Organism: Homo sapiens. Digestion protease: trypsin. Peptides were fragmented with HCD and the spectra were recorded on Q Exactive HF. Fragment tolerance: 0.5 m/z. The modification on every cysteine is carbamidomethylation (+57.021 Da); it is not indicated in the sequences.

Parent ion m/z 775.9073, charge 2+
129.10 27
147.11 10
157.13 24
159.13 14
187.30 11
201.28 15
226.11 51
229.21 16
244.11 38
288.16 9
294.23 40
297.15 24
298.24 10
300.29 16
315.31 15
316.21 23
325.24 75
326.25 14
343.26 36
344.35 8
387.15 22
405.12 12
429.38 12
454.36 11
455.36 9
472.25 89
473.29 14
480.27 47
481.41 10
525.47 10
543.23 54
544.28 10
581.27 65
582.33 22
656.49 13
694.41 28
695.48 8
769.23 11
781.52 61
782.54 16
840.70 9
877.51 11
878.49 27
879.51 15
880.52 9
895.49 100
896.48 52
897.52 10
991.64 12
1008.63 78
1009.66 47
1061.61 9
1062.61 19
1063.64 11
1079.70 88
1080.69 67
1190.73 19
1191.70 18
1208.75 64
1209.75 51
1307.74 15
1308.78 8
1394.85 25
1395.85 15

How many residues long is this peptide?
Residue count: 14.

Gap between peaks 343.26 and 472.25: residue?
The step is 128.99; glutamate (E) has residue mass 129.04 and matches it.

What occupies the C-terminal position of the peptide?
Lysine (K).

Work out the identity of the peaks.
- 147.11: y1
- 294.23: y2
- 480.27: y4
- 581.27: y5
- 694.41: y6
- 781.52: y7
- 895.49: y8
- 1008.63: y9
- 1079.70: y10
- 1208.75: y11
- 1307.74: y12
- 1394.85: y13
- 157.13: b1
- 244.11: b2
- 343.26: b3
- 472.25: b4
- 543.23: b5
- 656.49: b6
- 877.51: y8-H2O
- 878.49: y8-NH3
- 991.64: y9-NH3
- 1061.61: y10-H2O
- 1062.61: y10-NH3
- 1190.73: y11-H2O
- 226.11: b2-H2O
- 325.24: b3-H2O
- 454.36: b4-H2O
- 525.47: b5-H2O
- 315.31: a3
- 129.10: a1 or y1-H2O
- 473.29: b4 M+1
- 481.41: y4 M+1
- 544.28: b5 M+1
- 582.33: y5 M+1
- 695.48: y6 M+1
- 782.54: y7 M+1
- 879.51: y8-NH3 M+1
- 896.48: y8 M+1
- 1009.66: y9 M+1
- 1063.64: y10-NH3 M+1
- 1080.69: y10 M+1
- 1191.70: y11-H2O M+1
- 1209.75: y11 M+1
- 1308.78: y12 M+1
- 1395.85: y13 M+1

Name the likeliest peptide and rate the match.
(+43.01)-LSVEALNSLTGEFK
Confidence: 90%

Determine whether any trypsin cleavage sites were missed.
No missed cleavages.